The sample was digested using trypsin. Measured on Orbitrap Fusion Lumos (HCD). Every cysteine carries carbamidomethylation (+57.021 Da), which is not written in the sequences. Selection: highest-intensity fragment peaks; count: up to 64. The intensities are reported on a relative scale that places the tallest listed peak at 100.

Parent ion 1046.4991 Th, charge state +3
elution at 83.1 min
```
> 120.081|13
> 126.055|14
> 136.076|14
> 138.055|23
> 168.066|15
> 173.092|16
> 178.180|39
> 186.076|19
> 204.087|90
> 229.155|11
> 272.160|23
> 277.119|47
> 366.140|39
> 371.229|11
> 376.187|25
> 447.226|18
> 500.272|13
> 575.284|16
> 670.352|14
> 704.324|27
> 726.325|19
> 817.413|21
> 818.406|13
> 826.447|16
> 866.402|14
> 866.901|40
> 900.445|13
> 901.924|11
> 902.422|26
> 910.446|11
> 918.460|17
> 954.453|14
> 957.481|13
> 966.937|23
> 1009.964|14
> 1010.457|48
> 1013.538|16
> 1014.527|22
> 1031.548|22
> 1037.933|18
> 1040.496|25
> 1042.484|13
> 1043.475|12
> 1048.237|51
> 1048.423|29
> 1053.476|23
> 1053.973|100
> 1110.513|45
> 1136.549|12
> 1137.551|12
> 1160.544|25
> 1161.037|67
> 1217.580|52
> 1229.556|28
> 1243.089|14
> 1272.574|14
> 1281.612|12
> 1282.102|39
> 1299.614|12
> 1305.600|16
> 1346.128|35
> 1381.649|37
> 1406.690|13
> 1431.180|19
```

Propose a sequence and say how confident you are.
FEVAQELTLSSEAPQ(deam)EADSFMGVESGHIK
Chance of being right: 85%

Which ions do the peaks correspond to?
y20++ (1053.973), y22++ (1161.037), y23++ (1217.580), y19++ (1010.457), b2+ (277.119), y21++ (1110.513), y16++ (866.901), y24++ (1282.102), y26++ (1381.649), y25++ (1346.128), b6+ (704.324), y17++ (902.422), b3+ (376.187), precursor-H2O+++ (1040.496), y18++ (966.937), b9+ (1031.548), b9-NH3+ (1014.527), b7+ (817.413), y27++ (1431.180), b4+ (447.226), b8+ (918.460), b9-H2O+ (1013.538), b5+ (575.284), y8+ (826.447), y27+++ (954.453), y6+ (670.352), imm. F (120.081), b8-H2O+ (900.445), y9+ (957.481)